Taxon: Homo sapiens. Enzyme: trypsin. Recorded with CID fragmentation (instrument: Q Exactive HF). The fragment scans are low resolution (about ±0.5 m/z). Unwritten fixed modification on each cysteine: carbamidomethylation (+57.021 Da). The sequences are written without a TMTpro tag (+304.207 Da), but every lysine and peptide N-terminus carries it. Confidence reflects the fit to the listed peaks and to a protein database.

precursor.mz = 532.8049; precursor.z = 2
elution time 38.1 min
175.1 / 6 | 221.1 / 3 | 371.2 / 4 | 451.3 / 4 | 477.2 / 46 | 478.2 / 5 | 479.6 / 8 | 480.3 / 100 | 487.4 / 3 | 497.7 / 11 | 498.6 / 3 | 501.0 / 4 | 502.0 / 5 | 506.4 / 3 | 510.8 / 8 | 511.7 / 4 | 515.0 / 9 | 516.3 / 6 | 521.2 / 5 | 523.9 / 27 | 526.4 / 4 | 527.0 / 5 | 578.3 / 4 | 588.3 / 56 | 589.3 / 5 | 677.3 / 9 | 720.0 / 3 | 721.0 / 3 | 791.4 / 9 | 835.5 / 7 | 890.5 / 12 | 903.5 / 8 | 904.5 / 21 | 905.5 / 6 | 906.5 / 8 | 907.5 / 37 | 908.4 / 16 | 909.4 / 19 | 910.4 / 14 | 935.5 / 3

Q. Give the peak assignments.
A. y5 = 588.3 | b2 = 477.2 | p-H2O^2 = 523.9 | b6 = 890.5 | b5 = 791.4 | b4 = 677.3 | y1 = 175.1 | y5 M+1 = 589.3 | b2 M+1 = 478.2 | b3 = 578.3 | y3-NH3 = 371.2 | y4 = 487.4

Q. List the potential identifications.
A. GDTVNVR
Confidence in the match: 98%

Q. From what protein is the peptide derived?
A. Outer dense fiber protein 2 (ODF2, Q5BJF6), residues 50 to 56.